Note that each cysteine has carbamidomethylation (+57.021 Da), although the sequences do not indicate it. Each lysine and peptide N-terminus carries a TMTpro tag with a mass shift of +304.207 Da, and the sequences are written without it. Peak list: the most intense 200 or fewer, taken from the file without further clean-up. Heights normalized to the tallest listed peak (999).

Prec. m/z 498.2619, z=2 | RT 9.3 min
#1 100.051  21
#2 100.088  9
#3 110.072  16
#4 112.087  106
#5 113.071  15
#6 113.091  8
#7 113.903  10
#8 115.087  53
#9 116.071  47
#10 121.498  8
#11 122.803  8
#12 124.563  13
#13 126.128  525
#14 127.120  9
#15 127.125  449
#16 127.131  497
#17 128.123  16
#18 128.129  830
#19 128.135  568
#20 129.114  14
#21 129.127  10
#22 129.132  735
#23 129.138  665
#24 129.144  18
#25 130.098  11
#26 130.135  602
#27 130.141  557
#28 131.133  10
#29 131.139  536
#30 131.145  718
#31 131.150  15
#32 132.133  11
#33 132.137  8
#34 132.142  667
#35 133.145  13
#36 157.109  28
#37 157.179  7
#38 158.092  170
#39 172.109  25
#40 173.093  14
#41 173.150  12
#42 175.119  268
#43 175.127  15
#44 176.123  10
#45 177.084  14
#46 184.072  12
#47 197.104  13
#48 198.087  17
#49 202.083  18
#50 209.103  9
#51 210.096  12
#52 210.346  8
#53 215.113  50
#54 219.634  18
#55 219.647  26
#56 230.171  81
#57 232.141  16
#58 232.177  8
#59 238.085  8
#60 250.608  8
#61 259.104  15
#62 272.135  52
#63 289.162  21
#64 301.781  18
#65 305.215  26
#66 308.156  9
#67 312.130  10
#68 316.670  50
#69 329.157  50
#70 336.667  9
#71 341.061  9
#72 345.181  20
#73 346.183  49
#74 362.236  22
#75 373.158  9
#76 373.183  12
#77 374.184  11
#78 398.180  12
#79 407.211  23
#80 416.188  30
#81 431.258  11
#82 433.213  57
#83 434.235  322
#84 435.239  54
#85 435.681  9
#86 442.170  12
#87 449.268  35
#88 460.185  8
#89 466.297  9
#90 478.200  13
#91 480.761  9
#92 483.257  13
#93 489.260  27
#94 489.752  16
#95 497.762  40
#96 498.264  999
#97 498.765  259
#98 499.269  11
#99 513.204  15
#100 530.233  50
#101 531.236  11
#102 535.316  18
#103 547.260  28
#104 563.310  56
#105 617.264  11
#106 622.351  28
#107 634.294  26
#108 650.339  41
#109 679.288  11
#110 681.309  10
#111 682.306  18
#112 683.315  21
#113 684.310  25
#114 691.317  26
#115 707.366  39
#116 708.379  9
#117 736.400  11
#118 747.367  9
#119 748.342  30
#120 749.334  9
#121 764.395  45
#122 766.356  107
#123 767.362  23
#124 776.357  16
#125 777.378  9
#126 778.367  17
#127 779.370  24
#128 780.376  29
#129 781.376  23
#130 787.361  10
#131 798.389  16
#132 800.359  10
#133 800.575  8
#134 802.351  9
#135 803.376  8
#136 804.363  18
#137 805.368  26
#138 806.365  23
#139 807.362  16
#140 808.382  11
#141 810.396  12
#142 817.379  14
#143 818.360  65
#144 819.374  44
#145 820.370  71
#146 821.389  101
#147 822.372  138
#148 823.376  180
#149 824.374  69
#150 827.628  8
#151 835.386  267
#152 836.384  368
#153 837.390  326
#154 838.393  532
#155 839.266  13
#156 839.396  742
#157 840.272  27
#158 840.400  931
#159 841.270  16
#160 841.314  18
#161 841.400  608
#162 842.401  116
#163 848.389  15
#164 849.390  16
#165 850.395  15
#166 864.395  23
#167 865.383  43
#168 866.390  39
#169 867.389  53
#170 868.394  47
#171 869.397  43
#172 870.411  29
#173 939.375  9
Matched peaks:
m/z 175.119: y1+ +R
m/z 232.141: y2+ +G
m/z 289.162: y3+ +G
m/z 346.183: y4+ +G
m/z 433.213: y5+ +S
m/z 547.260: y6+ +N
m/z 634.294: y7+ +S
m/z 362.236: b1+ +G
m/z 449.268: b2+ +S
m/z 563.310: b3+ +N
m/z 650.339: b4+ +S
m/z 707.366: b5+ +G
m/z 764.395: b6+ +G
m/z 157.109: y1-H2O+
m/z 158.092: y1-NH3+
m/z 215.113: y2-NH3+
m/z 272.135: y3-NH3+
m/z 329.157: y4-NH3+
m/z 416.188: y5-NH3+
m/z 530.233: y6-NH3+
m/z 617.264: y7-NH3+
m/z 431.258: b2-H2O+
m/z 747.367: b6-NH3+
m/z 535.316: a3+
m/z 622.351: a4+
m/z 489.260: precursor-H2O++
m/z 489.752: precursor-NH3++
m/z 498.264: precursor++
m/z 112.087: imm R-NH3
m/z 129.114: imm R
m/z 305.215: cleaved tag
m/z 126.128: reporter ion
m/z 127.120: reporter ion
m/z 127.125: reporter ion
m/z 127.131: reporter ion
m/z 128.123: reporter ion
m/z 128.129: reporter ion
m/z 128.135: reporter ion
m/z 129.127: reporter ion
m/z 129.132: reporter ion
m/z 129.138: reporter ion
m/z 129.144: reporter ion
m/z 130.135: reporter ion
m/z 130.141: reporter ion
m/z 131.133: reporter ion
m/z 131.139: reporter ion
m/z 131.145: reporter ion
m/z 131.150: reporter ion
m/z 132.133: reporter ion
m/z 132.137: reporter ion
m/z 132.142: reporter ion
m/z 133.145: reporter ion
m/z 113.091: imm R-NH3 isotope
m/z 176.123: y1+ isotope
m/z 498.765: precursor++ isotope
m/z 499.269: precursor++ 2nd isotope
m/z 531.236: y6-NH3+ isotope
What it could be:
- GSNSGGGR: 99%
Mods: only the fixed ones; Theoretical neutral mass: 994.5117 Da; Error: -2.4 ppm; Matched intensity: 60%; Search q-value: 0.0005; Neutral mass: 994.509 Da; Order not shown by the fragments: none

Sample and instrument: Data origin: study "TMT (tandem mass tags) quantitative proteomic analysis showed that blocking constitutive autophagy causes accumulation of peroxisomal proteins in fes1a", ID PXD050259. The sample under study is from Arabidopsis thaliana. Sample details: material: seedlings; medium: MS solid medium. Peptides were produced with trypsin as the protease. The measurements used Q Exactive HF as the mass spectrometer and HCD for fragmentation.